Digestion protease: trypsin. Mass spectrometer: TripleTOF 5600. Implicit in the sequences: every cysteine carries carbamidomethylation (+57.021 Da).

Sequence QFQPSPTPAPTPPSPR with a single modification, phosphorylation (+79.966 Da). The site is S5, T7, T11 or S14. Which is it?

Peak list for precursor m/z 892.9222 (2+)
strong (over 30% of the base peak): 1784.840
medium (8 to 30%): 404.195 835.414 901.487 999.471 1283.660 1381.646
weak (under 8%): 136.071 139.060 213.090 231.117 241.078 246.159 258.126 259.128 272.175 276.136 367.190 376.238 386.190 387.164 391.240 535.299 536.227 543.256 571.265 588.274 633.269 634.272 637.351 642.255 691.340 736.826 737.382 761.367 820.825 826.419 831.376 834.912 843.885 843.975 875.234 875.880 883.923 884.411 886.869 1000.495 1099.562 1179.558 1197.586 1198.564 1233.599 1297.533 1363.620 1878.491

The position is S14, as in QFQPSPTPAPTPPS(+79.97)PR. The evidence from y_4 at 536.227 and y_5 at 633.269 fits S14 and not T11. S14 fits y_5 at 633.269, y_7 at 831.376 and y_9 at 999.471; the alternative, T7, fails to. There is a fit between y_7 at 831.376, y_9 at 999.471 and y_11 at 1197.586 and S14, and none between y_7 at 831.376, y_9 at 999.471 and y_11 at 1197.586 and S5.

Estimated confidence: 0.99
Labelled peaks: b_2-H2O at 258.126, y_2 at 272.175, b_2 at 276.136, b_3-H2O at 386.190, b_3-NH3 at 387.164, b_3 at 404.195, y_5-H3PO4 at 535.299, y_4 at 536.227, b_5-NH3 at 571.265, b_5 at 588.274, y_5 at 633.269, y_13++ at 691.340, y_7 at 831.376, precursor-H2O++ at 883.923, precursor-NH3++ at 884.411, y_9-H3PO4 at 901.487, y_9 at 999.471, y_11-H2O at 1179.558, y_11 at 1197.586, y_13-H3PO4 at 1283.660, y_13-H2O at 1363.620, y_13 at 1381.646, precursor at 1784.840